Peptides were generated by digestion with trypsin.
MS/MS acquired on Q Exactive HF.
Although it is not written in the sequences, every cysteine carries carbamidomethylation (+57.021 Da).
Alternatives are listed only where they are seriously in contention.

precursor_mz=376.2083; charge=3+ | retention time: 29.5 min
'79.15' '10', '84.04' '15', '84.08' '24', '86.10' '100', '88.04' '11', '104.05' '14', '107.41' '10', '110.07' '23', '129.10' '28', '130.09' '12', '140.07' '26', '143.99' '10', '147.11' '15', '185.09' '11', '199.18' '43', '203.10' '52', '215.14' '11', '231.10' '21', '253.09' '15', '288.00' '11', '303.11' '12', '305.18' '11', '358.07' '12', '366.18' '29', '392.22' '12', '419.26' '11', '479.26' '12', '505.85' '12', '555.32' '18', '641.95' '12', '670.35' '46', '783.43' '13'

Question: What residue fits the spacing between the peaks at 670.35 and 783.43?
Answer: Spacing 113.08 -> leucine or isoleucine (L/I), residue mass 113.08.

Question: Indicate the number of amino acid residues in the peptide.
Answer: The peptide has 10 residues.

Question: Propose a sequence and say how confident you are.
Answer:
#1 TELIDHIASK	0.99

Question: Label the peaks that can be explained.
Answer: 147.11 (y1), 305.18 (y3), 555.32 (y5), 670.35 (y6), 783.43 (y7), 392.22 (y7++), 231.10 (b2), 129.10 (y1-H2O), 130.09 (y1-NH3), 203.10 (a2), 253.09 (int(DH)), 366.18 (int(IDH)), 479.26 (int(LIDH)), 84.04 (imm E-H2O), 84.08 (imm K-NH3), 86.10 (imm L/I), 88.04 (imm D), 110.07 (imm H)

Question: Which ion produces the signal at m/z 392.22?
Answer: m/z 392.22, ion y7++, the last 7 residues (IDHIASK), charge 2+.